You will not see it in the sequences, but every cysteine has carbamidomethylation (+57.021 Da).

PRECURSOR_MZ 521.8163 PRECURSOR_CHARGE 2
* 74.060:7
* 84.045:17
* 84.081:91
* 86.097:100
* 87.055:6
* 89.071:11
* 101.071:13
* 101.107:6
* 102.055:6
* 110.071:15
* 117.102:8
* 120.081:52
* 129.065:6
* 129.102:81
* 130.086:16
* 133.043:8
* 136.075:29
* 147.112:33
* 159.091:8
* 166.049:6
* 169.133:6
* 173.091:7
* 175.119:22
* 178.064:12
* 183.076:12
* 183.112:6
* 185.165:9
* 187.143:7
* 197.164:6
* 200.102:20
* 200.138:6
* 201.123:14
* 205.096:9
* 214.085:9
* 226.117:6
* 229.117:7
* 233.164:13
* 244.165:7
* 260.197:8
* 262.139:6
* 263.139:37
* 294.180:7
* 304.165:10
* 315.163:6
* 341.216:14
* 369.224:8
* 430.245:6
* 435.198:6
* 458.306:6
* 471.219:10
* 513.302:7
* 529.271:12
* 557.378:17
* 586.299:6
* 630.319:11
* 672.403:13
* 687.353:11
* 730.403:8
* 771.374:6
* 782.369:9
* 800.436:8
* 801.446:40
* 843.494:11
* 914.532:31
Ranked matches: {"KLEDVALVR": 0.99}
Theoretical neutral mass: 1041.6182 Da | Precursor mass error: -0.2 ppm | Bonds covered: 6 of 8 | Precursor neutral mass: 1041.618 Da
Peak identities:
175.119 y1
458.306 y4
557.378 y5
672.403 y6
801.446 y7
914.532 y8
101.107 a1
513.302 prec-NH3^2+
84.045 imm E-H2O
84.081 imm K-NH3
86.097 imm L/I
102.055 imm E

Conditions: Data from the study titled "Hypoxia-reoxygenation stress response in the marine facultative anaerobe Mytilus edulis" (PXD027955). Sample from Mytilus edulis. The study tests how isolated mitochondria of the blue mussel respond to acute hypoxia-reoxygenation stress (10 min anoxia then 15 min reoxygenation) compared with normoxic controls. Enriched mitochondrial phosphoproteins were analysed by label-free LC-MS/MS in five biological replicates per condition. Experimental condition: material: digestive gland mitochondria; extract: phosphoprotein enrichment; treatment: hypoxia-reoxygenation (10 min anoxia, 15 min reoxygenation). Proteins were digested with trypsin. The data come from Q Exactive.